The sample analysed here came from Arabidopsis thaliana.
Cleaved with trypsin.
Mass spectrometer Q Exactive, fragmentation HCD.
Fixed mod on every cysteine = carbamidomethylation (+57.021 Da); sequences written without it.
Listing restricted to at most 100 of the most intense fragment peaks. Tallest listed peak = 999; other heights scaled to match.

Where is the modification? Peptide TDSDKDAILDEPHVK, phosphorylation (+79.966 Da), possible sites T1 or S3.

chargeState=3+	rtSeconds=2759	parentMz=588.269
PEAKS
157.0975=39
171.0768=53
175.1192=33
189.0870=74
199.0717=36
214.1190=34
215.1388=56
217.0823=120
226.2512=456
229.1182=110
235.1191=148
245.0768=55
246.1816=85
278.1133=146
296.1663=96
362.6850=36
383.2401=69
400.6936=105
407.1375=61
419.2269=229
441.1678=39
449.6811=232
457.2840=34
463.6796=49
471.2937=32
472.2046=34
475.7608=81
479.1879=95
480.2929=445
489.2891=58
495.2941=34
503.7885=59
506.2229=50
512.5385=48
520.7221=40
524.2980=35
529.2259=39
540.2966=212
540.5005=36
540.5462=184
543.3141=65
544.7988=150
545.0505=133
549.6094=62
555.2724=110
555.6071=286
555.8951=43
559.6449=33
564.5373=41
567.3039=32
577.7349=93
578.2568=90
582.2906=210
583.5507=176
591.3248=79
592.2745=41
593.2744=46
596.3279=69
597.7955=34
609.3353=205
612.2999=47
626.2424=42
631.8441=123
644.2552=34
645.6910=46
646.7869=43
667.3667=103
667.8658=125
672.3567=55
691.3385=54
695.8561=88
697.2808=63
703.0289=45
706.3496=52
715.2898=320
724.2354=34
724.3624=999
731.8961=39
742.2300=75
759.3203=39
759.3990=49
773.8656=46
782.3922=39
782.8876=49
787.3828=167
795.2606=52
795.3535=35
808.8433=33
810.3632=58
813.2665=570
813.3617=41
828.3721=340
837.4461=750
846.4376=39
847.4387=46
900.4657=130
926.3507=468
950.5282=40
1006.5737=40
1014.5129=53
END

The modification is on S3: TDS[Phospho]DKDAILDEPHVK. The observation of b2 at 217.0823 and y13 2+ at 773.8656 is consistent with S3 and inconsistent with T1.

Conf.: 0.98
What each peak is: 246.1816 y2 | 383.2401 y3 | 480.2929 y4 | 609.3353 y5 | 724.3624 y6 | 362.6850 y6 2+ | 837.4461 y7 | 419.2269 y7 2+ | 950.5282 y8 | 773.8656 y13 2+ | 217.0823 b2 | 742.2300 b6 | 813.2665 b7 | 407.1375 b7 2+ | 926.3507 b8 | 463.6796 b8 2+ | 577.7349 b10 2+ | 808.8433 b14 2+ | 591.3248 y5-H2O | 296.1663 y5-H2O 2+ | 706.3496 y6-H2O | 782.3922 y14-H3PO4 2+ | 199.0717 b2-H2O | 529.2259 b5-H3PO4 | 644.2552 b6-H3PO4 | 715.2898 b7-H3PO4 | 795.2606 b7-H2O | 828.3721 b8-H3PO4 | 189.0870 a2 | 555.6071 parent-H3PO4 3+ | 229.1182 int(LD) | 235.1191 int(PH) | 245.0768 int(DE) | 479.1879 int(DEPH) | 782.8876 y14-H3PO4 2+ isotope